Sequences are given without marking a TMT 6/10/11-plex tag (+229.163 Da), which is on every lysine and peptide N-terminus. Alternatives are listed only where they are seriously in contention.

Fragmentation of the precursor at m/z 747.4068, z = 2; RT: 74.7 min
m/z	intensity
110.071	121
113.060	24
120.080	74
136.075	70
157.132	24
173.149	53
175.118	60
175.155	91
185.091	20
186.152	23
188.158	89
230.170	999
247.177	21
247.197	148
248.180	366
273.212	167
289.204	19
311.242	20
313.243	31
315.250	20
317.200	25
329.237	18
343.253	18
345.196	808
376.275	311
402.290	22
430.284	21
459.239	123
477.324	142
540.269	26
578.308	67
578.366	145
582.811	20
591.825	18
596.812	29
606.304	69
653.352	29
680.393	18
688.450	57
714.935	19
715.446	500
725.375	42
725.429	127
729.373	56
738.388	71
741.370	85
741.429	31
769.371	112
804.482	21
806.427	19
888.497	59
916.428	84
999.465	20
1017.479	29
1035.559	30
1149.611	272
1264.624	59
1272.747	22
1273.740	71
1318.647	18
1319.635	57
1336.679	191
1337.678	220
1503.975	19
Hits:
1) N(deam)NFYFTTK, 0.99
Modifications: deamidation on N1 | Calculated mass: 1492.7968 Da | Explained intensity: 56% | Bonds covered: 7 of 7 | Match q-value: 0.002 | Organism: Plasmodium falciparum | Measured neutral mass: 1492.799 Da | Order taken from the database: none
Peaks accounted for:
- 120.080: imm F
- 136.075: imm Y
- 230.170: whole tag
- 317.200: a_1
- 345.196: b_1
- 376.275: y_1
- 459.239: b_2
- 477.324: y_2
- 578.308: a_3
- 578.366: y_3
- 606.304: b_3
- 725.429: y_4
- 738.388: prec-H2O 2+
- 741.370: a_4
- 769.371: b_4
- 888.497: y_5
- 916.428: b_5
- 999.465: b_6-H2O
- 1017.479: b_6
- 1035.559: y_6
- 1149.611: y_7

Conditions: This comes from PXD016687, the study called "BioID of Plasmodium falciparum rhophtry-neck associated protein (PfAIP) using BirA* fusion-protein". The biological material was derived from Plasmodium falciparum. The study characterises the rhoptry protein ARO and its interacting protein AIP in Plasmodium falciparum and their role in red blood cell invasion. Proximity biotinylation (DiQ-BioID) was used: parasites expressing PfAIP-2xFKBP-GFP and a mCherry-FRB-BirA* ligase were split into rapalog-treated and untreated cultures, biotinylated proteins were enriched and compared by TMT labelling. Recorded for this sample: material: schizont-infected erythrocytes; genotype: PfAIP-2xFKBP-GFP with mCherry-FRB-BirA* ligase; extract: streptavidin enrichment of biotinylated proteins; method: TMT labelling, nanoLC-MS/MS Q Exactive Plus, positive DDA; mixed samples: rapalog-treated and untreated. Proteolysis: trypsin.